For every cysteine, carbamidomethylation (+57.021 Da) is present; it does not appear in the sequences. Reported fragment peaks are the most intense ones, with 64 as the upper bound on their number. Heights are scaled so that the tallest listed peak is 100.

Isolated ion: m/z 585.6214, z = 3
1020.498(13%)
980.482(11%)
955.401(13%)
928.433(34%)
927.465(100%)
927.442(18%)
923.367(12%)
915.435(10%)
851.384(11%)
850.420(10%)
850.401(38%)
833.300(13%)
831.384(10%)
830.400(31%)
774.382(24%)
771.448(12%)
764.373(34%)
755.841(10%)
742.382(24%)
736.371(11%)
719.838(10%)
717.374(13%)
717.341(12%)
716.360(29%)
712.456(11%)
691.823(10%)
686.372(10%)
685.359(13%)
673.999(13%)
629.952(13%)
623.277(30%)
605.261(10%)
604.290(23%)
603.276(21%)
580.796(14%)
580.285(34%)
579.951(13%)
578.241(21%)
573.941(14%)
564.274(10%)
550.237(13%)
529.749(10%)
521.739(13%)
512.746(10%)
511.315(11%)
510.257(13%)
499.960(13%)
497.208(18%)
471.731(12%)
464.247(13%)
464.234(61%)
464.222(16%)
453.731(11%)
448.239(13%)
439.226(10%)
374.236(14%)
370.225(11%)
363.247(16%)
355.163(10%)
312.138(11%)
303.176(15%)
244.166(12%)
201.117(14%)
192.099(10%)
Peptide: DLADHAINYGSSHQVK
Confidence: very likely, 90%
Mods: none
Chemical formula: C75H115N23O26
Precursor mass error: +2.3 ppm
Share of listed intensity explained: 17%
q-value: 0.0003
From protein: TldD/PmbA family protein (NEF87_003204, A0ABY6HWU0)
Taxon: Candidatus Lokiarchaeum
Neutral mass: 1753.842 Da
Residues whose order the peaks leave open: D1-A6, S11-H13, Q14-K16
Annotation:
y3	374.236
y6	685.359
y7	742.382
y9(2+)	510.257
b6	623.277
b6(2+)	312.138
b7	736.371
b8	850.401
y13-NH3(2+)	719.838
b6-H2O	605.261
parent-NH3(3+)	579.951

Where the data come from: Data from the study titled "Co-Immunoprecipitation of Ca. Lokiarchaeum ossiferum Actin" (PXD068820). Sample species: Candidatus Lokiarchaeum ossiferum. The sample was digested using trypsin. For these measurements the instrument was timsTOF HT.